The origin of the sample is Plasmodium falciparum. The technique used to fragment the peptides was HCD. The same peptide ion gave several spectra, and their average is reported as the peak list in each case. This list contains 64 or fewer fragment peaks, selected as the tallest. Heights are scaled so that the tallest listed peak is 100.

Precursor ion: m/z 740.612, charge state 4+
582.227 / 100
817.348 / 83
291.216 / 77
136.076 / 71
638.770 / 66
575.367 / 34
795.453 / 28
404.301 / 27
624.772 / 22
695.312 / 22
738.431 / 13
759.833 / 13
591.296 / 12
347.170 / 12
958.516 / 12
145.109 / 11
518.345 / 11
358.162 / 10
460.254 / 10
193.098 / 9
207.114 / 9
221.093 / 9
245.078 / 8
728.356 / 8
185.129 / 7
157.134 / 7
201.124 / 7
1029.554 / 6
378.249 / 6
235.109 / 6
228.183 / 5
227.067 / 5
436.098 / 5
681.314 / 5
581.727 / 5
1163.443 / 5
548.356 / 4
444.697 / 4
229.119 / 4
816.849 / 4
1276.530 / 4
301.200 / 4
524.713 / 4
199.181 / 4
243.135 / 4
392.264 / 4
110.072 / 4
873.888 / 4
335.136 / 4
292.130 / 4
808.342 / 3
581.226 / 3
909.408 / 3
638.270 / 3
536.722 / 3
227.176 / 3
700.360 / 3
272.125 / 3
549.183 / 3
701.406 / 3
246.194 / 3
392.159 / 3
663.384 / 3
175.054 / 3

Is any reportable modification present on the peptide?
Yes. To be listed: an iTRAQ 4-plex tag on the N-terminus, carbamidomethylation on C6, carbamidomethylation on C7 and an iTRAQ 4-plex tag on K23.

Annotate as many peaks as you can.
y1 (291.216) | y2 (404.301) | y3 (518.345) | y4 (575.367) | y5 (738.431) | y6 (795.453) | y7 (958.516) | y8 (1029.554) | b2 (347.170) | b3 (460.254) | b4 (591.296) | b5 (728.356) | b6²⁺ (444.697) | b7²⁺ (524.713) | b8 (1163.443) | b8²⁺ (582.227) | b9 (1276.530) | b9²⁺ (638.770) | b10²⁺ (695.312) | b11²⁺ (759.833) | b12²⁺ (817.348) | b13²⁺ (873.888) | b14²⁺ (909.408) | b12-H2O²⁺ (808.342) | a5 (700.360) | int IA-CO (157.134) | int IA (185.129) | int YG-CO (193.098) | int II-CO (199.181) | int DI-CO (201.124) | int AY-CO (207.114) | int YG (221.093) | int ED-H2O (227.067) | int II (227.176) | int DI (229.119) | int AY (235.109) | int IE (243.135) | int ED (245.078) | int AYG (292.130) | int YGN (335.136) | int IED (358.162) | int GYGN (392.159) | int C(+57.02)C(+57.02)D (436.098) | int C(+57.02)C(+57.02)DI (549.183) | immonium H (110.072) | immonium Y (136.076) | whole tag (145.109)

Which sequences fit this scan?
{"(+144.10)-SDIMHC(+57.02)C(+57.02)DIIEDIAIAYGYGNIK(+144.10)": "99%"}

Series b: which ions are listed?
b2, b3, b4, b5, b6, b7, b8, b9, b10, b11, b12, b13 and b14.

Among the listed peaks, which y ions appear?
y1, y2, y3, y4, y5, y6, y7 and y8.

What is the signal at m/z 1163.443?
m/z 1163.443, ion b8, the first 8 residues (SDIMHCCD), charge 1+.